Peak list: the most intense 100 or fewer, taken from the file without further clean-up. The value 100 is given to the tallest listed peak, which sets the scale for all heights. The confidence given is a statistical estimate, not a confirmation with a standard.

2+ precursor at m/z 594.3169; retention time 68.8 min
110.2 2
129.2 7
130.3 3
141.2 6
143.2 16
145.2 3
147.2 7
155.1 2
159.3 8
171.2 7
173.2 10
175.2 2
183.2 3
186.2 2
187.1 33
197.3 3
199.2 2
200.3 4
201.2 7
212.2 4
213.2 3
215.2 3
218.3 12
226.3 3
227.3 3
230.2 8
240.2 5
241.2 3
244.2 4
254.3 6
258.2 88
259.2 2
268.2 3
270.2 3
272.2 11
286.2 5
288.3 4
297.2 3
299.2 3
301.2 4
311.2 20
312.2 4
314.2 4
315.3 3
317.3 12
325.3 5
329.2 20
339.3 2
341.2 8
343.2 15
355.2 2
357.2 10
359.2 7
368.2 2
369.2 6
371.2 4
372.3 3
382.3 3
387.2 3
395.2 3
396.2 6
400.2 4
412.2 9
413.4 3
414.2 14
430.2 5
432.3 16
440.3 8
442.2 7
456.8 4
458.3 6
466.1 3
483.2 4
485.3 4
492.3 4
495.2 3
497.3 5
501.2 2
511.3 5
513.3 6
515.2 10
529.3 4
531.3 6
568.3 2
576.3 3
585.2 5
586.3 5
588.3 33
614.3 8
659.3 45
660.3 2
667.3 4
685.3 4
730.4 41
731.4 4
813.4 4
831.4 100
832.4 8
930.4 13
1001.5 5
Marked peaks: 147.2 (y1 +K); 218.3 (y2 +A); 317.3 (y3 +V); 432.3 (y4 +D); 531.3 (y5 +V); 588.3 (y6 +G); 659.3 (y7 +A); 730.4 (y8 +A); 831.4 (y9 +T); 930.4 (y10 +V); 187.1 (b2 +AD); 258.2 (b3 +A); 357.2 (b4 +V); 458.3 (b5 +T); 529.3 (b6 +A); 299.2 (y3-H2O); 414.2 (y4-H2O); 240.2 (b3-H2O); 339.3 (b4-H2O); 440.3 (b5-H2O); 511.3 (b6-H2O); 329.2 (a4); 660.3 (y7 13C); 731.4 (y8 13C); 832.4 (y9 13C)
Proposed sequence: ADAVTAAGVDVAK (prob. 99%)
Mods: none
Monoisotopic mass: 1186.6194 Da
Precursor mass error: -0.1 ppm
Explained intensity: 57%
Cleavages seen: 11 of 12
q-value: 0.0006
Neutral mass: 1186.619 Da

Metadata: Origin (species): Salmonella phage SPN3US. Sample details: material: cells; medium: M9CA medium with glucose. The sample was digested using trypsin. Spectra from Orbitrap Fusion Lumos. MS2 resolution: low (0.5 m/z tolerance).